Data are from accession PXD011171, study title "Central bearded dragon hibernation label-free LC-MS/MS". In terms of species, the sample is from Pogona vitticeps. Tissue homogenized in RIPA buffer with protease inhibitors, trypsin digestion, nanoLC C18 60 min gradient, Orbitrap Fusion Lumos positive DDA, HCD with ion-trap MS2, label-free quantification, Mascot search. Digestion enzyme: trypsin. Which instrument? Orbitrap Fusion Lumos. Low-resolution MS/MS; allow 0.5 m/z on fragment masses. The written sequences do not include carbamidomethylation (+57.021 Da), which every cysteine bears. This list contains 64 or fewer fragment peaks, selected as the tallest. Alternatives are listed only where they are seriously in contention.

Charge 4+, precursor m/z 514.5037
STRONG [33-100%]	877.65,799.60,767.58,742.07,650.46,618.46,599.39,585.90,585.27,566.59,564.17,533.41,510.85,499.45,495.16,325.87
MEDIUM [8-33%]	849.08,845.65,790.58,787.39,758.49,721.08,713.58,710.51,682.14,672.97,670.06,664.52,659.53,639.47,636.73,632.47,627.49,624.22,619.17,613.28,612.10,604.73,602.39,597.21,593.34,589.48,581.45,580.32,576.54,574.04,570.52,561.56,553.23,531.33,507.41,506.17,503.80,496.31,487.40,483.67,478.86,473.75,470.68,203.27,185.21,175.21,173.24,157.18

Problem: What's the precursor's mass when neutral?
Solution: That works out to 2053.986 Da: (m/z − 1.00728) × 4.

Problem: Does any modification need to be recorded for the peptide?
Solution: The answer is yes: oxidation on M12.

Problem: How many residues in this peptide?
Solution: It has 18 residues.

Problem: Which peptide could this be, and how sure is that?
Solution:
1) TTVGVDGSLYKM[+15.9949]HPQYSR: 0.99

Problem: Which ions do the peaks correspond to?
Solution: {"y1": 175.21, "b2": 203.27, "y5 2+": 325.87, "y12 3+": 495.16, "y13 3+": 533.41, "y4": 553.23, "b11 2+": 561.56, "y14 3+": 566.59, "y9 2+": 613.28, "y16 3+": 618.46, "y5": 650.46, "y10 2+": 670.06, "y11 2+": 713.58, "y12 2+": 742.07, "y6": 787.39, "y13 2+": 799.60, "y14 2+": 849.08, "y15 2+": 877.65}

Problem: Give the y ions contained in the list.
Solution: y1, y4, y5, y6, y9, y10, y11, y12, y13, y14, y15 and y16.